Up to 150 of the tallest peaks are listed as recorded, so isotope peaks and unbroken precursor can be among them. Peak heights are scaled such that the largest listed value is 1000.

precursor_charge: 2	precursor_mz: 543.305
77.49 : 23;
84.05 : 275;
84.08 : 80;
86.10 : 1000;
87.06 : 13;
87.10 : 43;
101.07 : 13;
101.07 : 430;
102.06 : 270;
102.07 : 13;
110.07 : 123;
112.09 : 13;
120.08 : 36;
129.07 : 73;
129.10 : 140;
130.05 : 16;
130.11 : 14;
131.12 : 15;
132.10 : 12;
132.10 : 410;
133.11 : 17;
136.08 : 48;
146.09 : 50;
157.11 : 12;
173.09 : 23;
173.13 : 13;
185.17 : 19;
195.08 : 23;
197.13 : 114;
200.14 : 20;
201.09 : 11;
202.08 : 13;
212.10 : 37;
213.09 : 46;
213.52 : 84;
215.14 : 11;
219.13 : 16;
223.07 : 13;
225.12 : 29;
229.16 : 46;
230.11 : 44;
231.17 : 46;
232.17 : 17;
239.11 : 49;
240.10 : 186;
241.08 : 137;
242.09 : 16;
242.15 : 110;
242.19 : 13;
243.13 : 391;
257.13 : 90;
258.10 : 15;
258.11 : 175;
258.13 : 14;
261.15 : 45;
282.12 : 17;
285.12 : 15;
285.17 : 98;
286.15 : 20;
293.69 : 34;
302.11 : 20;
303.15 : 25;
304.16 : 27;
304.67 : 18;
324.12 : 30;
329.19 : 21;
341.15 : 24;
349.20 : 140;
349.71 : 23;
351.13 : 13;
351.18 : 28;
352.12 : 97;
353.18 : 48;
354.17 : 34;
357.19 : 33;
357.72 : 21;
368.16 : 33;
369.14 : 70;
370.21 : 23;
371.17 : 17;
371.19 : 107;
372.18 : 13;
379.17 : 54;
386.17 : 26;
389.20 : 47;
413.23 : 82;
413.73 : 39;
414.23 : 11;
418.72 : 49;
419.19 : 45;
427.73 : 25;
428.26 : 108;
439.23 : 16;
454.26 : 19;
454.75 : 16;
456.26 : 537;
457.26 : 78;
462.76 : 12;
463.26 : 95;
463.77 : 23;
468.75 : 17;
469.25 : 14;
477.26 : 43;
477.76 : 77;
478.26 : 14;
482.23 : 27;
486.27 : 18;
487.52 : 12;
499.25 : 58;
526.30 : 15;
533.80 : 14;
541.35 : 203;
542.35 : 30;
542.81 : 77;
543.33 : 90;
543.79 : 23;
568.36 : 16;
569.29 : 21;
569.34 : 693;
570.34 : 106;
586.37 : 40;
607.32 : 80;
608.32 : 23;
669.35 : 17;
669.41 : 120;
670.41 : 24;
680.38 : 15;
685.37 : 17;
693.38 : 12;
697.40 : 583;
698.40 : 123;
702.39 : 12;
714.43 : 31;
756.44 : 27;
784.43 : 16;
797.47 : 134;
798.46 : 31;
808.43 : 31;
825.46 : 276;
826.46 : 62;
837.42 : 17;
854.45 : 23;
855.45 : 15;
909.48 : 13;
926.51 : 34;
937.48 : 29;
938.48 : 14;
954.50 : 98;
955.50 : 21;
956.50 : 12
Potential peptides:
1) REAVIQQEL (0.99)
PTMs: none
Molecular formula: C46H80N14O16
Theoretical neutral mass: 1084.5877 Da
Matched intensity: 71%
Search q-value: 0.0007
Protein match: Phosphorylase b kinase regulatory subunit beta (PHKB, Q93100)
Taxon: Homo sapiens
Precursor neutral mass: 1084.595 Da
Order not fixed by the main ion series: R1-E2
Assigned peaks: 132.10: y1 | 261.15: y2 | 389.20: y3 | 286.15: b2 | 357.19: b3 | 456.26: b4 | 569.34: b5 | 285.17: b5++ | 697.40: b6 | 349.20: b6++ | 825.46: b7 | 413.23: b7++ | 954.50: b8 | 477.76: b8++ | 243.13: y2-H2O | 371.19: y3-H2O | 499.25: y4-H2O | 439.23: b4-NH3 | 680.38: b6-NH3 | 808.43: b7-NH3 | 937.48: b8-NH3 | 468.75: b8-H2O++ | 469.25: b8-NH3++ | 329.19: a3 | 428.26: a4 | 541.35: a5 | 669.41: a6 | 797.47: a7 | 926.51: a8 | 173.09: internal EA-CO | 201.09: internal EA | 230.11: internal QE-CO | 240.10: internal QE-H2O | 242.15: internal IQ | 257.13: internal QQ | 258.11: internal QE | 368.16: internal QQE-H2O | 370.21: internal IQQ | 386.17: internal QQE | 84.05: immonium E-H2O | 86.10: immonium L/I | 101.07: immonium Q | 102.06: immonium E | 112.09: immonium R-NH3 | 87.10: immonium L/I isotope | 102.07: immonium Q isotope | 133.11: y1 isotope | 349.71: b6++ isotope | 457.26: b4 isotope | 478.26: b8++ isotope | 542.35: a5 isotope | 570.34: b5 isotope | 670.41: a6 isotope | 698.40: b6 isotope | 798.46: a7 isotope | 826.46: b7 isotope | 938.48: b8-NH3 isotope | 955.50: b8 isotope | 956.50: b8 2nd isotope

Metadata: The material is from Homo sapiens. Sample details: strain: HAP1; material: cultured cells; extract: HLA class I immunopeptides (W6/32 immunoprecipitation). Digestion enzyme: none used. MS2 spectra: HCD, acquired on Q Exactive HF.